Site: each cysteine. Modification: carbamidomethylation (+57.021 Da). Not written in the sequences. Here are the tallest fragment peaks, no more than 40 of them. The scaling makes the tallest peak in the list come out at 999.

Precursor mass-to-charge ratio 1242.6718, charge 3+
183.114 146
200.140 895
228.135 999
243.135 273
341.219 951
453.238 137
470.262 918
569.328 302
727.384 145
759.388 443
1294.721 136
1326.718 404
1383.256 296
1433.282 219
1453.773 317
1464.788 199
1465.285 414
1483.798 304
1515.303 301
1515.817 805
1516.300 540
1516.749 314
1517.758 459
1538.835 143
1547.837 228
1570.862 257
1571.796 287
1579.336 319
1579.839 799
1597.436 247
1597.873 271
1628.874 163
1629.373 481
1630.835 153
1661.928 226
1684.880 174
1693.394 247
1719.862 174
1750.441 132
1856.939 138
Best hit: NLLEVQTYISILQQIIHTTPPASIVTSGM[+15.9949]REEK
Confidence in the match: high, 90%
Modified residues: oxidation on M29 | Monoisotopic mass: 3724.9710 Da | Share of listed intensity explained: 75% | Backbone bonds with an ion: 11 of 32 | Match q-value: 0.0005 | Protein: Filensin (BFSP1, Q12934) | Protein's organism: Homo sapiens | Observed mass: 3724.994 Da
Matched peaks:
ion	m/z
a2	200.14
b2	228.14
internal-LE	243.14
b3	341.22
b4-NH3	453.24
b4	470.26
b5	569.33
y14-CH4SO(2+)	727.38
y14(2+)	759.39
y24(2+)	1326.72
y25(2+)	1383.26
y14-CH4SO	1453.77
y26(2+)	1464.79
y26(2+) M+1	1465.29
y27(2+)	1515.30
y27(2+) M+1	1515.82
y14	1517.76
y28(2+)	1579.34
y28(2+) M+1	1579.84
y29(2+)	1628.87
y29(2+) M+1	1629.37
y30-NH3(2+)	1684.88
y30(2+)	1693.39
y16	1719.86
y17	1856.94

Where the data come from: The sample material stems from Homo sapiens. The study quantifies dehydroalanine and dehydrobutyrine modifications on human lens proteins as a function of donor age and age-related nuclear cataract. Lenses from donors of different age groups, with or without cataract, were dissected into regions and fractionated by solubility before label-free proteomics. Recorded for this sample: material: lens fiber cells; extract: urea-insoluble fraction; lens region: outer nucleus. Proteolysis was carried out with trypsin. Data were collected with HCD fragmentation on Q Exactive.